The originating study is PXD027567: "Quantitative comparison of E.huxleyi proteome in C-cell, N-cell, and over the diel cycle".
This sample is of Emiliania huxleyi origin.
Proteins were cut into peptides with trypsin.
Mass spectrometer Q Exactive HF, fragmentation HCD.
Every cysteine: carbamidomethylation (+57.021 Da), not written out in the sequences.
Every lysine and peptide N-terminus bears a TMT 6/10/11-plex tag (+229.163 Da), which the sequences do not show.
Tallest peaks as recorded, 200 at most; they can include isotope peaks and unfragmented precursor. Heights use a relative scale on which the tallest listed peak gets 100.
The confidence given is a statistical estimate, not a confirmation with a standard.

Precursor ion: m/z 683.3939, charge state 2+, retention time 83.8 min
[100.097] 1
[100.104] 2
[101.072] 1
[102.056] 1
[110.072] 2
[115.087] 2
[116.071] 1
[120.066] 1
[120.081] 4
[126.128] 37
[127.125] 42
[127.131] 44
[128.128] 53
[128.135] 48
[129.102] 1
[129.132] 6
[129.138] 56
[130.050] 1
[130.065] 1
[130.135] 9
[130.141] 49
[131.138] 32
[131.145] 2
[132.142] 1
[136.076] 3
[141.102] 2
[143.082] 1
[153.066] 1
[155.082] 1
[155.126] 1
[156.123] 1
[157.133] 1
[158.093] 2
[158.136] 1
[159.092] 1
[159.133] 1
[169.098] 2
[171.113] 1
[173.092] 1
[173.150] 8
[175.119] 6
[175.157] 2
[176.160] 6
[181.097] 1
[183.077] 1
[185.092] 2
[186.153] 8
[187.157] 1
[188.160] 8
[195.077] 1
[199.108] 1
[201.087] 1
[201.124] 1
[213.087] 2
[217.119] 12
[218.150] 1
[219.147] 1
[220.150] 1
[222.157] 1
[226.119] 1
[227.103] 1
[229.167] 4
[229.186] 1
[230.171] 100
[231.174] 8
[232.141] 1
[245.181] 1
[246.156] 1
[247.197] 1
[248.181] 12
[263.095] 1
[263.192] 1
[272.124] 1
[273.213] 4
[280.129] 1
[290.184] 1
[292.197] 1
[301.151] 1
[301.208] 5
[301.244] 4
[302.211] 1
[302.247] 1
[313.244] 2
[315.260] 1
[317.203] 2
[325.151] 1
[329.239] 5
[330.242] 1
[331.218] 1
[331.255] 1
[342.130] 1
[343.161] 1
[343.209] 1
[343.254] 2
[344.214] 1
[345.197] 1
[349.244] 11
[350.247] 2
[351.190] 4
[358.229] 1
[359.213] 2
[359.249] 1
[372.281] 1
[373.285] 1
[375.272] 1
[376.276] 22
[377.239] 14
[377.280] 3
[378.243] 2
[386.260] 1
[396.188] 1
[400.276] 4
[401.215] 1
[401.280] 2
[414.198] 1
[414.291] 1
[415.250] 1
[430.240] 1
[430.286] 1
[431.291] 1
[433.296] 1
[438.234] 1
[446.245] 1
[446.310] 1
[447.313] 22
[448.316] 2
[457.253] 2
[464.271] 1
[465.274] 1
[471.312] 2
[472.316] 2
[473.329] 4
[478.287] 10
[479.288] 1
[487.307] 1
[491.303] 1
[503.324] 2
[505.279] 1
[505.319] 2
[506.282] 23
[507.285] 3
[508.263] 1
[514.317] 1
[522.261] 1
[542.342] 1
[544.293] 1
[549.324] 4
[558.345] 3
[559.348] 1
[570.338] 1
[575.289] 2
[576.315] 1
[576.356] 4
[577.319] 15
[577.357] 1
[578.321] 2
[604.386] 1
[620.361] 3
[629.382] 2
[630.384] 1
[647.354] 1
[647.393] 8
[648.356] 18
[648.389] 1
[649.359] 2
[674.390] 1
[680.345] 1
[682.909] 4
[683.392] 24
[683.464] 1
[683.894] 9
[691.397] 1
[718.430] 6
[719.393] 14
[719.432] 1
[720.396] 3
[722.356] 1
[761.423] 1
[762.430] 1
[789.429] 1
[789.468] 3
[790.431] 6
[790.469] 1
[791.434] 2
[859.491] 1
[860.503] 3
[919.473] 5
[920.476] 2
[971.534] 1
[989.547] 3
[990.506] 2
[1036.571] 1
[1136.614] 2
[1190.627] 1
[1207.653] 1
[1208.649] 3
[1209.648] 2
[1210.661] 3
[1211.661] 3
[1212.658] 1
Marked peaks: 376.276 y1 | 447.313 y2 | 576.356 y3 | 647.393 y4 | 718.430 y5 | 789.468 y6 | 860.503 y7 | 989.547 y8 | 377.239 b1 | 506.282 b2 | 577.319 b3 | 648.356 b4 | 719.393 b5 | 790.431 b6 | 919.473 b7 | 990.506 b8 | 359.249 y1-NH3 | 430.286 y2-NH3 | 558.345 y3-H2O | 629.382 y4-H2O | 971.534 y8-H2O | 349.244 a1 | 478.287 a2 | 549.324 a3 | 620.361 a4 | 691.397 a5 | 762.430 a6 | 674.390 precursor-H2O++ | 683.392 precursor++ | 115.087 AA-CO internal | 143.082 AA internal | 173.092 EA-CO internal | 183.077 EA-H2O internal | 201.087 EA internal | 272.124 EAA internal | 343.161 EAAA internal | 102.056 E immonium | 120.081 F immonium | 230.171 whole tag | 126.128 tag reporter | 127.125 tag reporter | 127.131 tag reporter | 128.128 tag reporter | 128.135 tag reporter | 129.132 tag reporter | 129.138 tag reporter | 130.135 tag reporter | 130.141 tag reporter | 131.138 tag reporter | 131.145 tag reporter | 132.142 tag reporter M+1 | 231.174 whole tag M+1 | 350.247 a1 M+1 | 377.280 y1 M+1 | 378.243 b1 M+1 | 431.291 y2-NH3 M+1 | 448.316 y2 M+1 | 479.288 a2 M+1 | 507.285 b2 M+1 | 559.348 y3-H2O M+1 | 577.357 y3 M+1 | 578.321 b3 M+1 | 630.384 y4-H2O M+1 | 649.359 b4 M+1 | 683.894 precursor++ M+1 | 719.432 y5 M+1 | 720.396 b5 M+1 | 790.469 y6 M+1 | 791.434 b6 M+1 | 920.476 b7 M+1
Proposed peptide: FEAAAAEAK
Confidence: 99%
PTMs: only the fixed ones
Calculated mass: 1364.7706 Da
Backbone bonds with an ion: 8 of 8
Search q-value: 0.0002
Protein: Uncharacterized protein (EMIHUDRAFT_451200, R1C7W7)
Organism: Emiliania huxleyi
Observed mass: 1364.773 Da
Residues whose order the peaks leave open: none